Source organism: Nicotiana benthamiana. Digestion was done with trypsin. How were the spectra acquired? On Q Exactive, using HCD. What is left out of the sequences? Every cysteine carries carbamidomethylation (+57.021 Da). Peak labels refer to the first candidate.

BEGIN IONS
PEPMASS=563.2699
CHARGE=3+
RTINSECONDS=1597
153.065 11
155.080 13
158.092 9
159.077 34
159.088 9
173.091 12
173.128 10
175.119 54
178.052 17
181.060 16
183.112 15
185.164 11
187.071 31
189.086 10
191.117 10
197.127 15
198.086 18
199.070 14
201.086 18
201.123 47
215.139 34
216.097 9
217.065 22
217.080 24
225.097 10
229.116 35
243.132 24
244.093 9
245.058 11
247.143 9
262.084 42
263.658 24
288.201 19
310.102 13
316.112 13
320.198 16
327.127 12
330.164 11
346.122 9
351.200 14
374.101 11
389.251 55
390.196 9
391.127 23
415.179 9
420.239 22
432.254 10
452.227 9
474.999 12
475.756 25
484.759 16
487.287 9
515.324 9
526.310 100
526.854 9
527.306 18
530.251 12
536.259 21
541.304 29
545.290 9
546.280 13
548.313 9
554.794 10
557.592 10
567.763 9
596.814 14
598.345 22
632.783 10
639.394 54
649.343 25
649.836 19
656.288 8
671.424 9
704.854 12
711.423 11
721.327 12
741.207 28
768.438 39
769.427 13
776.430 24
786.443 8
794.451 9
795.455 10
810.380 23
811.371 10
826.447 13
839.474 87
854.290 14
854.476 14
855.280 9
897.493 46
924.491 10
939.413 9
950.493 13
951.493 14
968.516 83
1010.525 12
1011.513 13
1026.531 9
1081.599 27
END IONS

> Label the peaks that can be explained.
175.119 [y1 +R] | 288.201 [y2 +L] | 389.251 [y3 +T] | 526.310 [y4 +H] | 263.658 [y4++] | 639.394 [y5 +I] | 320.198 [y5++] | 768.438 [y6 +E] | 839.474 [y7 +A] | 420.239 [y7++] | 968.516 [y8 +E] | 484.759 [y8++] | 1081.599 [y9 +I] | 541.304 [y9++] | 649.343 [y11++ +SE] | 262.084 [b2 +M[Oxidation]N] | 391.127 [b3 +E] | 158.092 [y1-NH3] | 950.493 [y8-H2O] | 951.493 [y8-NH3] | 475.756 [y8-H2O++] | 596.814 [y10-H2O++] | 704.854 [y12-H2O++] | 198.086 [b2-CH4SO] | 245.058 [b2-NH3] | 327.127 [b3-CH4SO] | 374.101 [b3-NH3] | 656.288 [b6-CH4SO] | 557.592 [precursor-NH3+++] | 173.091 [EA-CO internal] | 189.086 [ES-CO internal] | 197.127 [TL-H2O internal] | 199.070 [ES-H2O internal] | 201.086 [EA internal] | 215.139 [TL internal] | 216.097 [NE-CO internal] | 217.080 [ES internal] | 243.132 [EI internal] | 244.093 [NE internal] | 330.164 [SEI internal] | 346.122 [ESE internal]

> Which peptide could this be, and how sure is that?
M[Oxidation]NESEIEAEIHTLR - 0.99

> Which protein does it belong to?
Acetyl-CoA carboxylase 1-like isoform X1 (LOC104245666, A0A1U7Y923, Nicotiana sylvestris), residues 678 to 691; the same sequence is also encoded elsewhere (other genes: 4).

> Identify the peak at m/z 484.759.
That's y8++ at m/z 484.759, in other words the last 8 residues (EAEIHTLR), charge 2+.